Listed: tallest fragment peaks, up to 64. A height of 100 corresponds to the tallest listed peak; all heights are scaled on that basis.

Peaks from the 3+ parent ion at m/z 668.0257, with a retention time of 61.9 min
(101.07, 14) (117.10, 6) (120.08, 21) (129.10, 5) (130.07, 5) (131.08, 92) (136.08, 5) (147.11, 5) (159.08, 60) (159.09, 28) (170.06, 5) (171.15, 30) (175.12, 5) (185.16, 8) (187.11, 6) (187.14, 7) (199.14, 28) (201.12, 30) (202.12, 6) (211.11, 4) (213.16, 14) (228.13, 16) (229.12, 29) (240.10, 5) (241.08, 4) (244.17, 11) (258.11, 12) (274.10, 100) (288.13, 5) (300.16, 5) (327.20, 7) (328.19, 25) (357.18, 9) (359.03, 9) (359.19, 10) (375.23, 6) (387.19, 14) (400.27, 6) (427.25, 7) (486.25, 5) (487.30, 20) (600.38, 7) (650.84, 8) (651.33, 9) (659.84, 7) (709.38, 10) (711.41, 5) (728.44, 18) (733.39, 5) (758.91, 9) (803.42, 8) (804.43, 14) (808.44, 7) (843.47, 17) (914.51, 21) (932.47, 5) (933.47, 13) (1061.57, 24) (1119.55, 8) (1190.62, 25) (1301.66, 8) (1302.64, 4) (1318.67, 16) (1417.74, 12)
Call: SADLVVVQEFADQISRPK (0.99)
Molecular formula: C88H144N24O29; Error: +1.1 ppm; Share of listed intensity explained: 83%; Cleavages seen: 16 of 17; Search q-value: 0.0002; Source protein: Large ribosomal subunit protein uL4 (rplD, Q31L08); Residues: 118-135; Taxon: Synechococcus elongatus; Stretches of unproven order: S1-A2
What each peak is: 274.10 -> b(3)+, 131.08 -> a(2)+, 159.08 -> b(2)+, 171.15 -> int VV-CO, 201.12 -> int IS, 229.12 -> int DL, 199.14 -> int VV, 1190.62 -> y(10)+, 328.19 -> int DLV, 1061.57 -> y(9)+, 914.51 -> y(8)+, 120.08 -> imm F, 487.30 -> y(4)+, 728.44 -> y(6)+, 843.47 -> y(7)+, 228.13 -> int VQ, 1318.67 -> y(11)+, 101.07 -> imm Q, 213.16 -> int LV, 387.19 -> b(4)+, 1417.74 -> y(12)+, 258.11 -> int QE, 244.17 -> y(2)+, 359.19 -> a(4)+, 709.38 -> y(12)++, 758.91 -> y(13)++, 651.33 -> y(11)-NH3++, 357.18 -> int VQE, 1301.66 -> y(11)-NH3+, 650.84 -> y(11)-H2O++, 185.16 -> int LV-CO, 427.25 -> int DLVV, 327.20 -> int VVQ, 659.84 -> y(11)++, 600.38 -> y(5)+, 808.44 -> y(14)++, 400.27 -> y(3)+, 711.41 -> y(6)-NH3+, 300.16 -> int ADL, 129.10 -> y(1)-H2O+, 147.11 -> y(1)+, 240.10 -> int QE-H2O, 486.25 -> b(5)+

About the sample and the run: Taxonomy: Synechococcus elongatus PCC 7942 = FACHB-805. Sample conditions: strain: PCC 7942; material: isolated thylakoid membranes; genotype: wild type; medium: BG11; treatment: growth light (40 µmol photons m-2 s-1); time: 14 days. Proteolytic enzyme: trypsin. Instrument for these spectra: Q Exactive.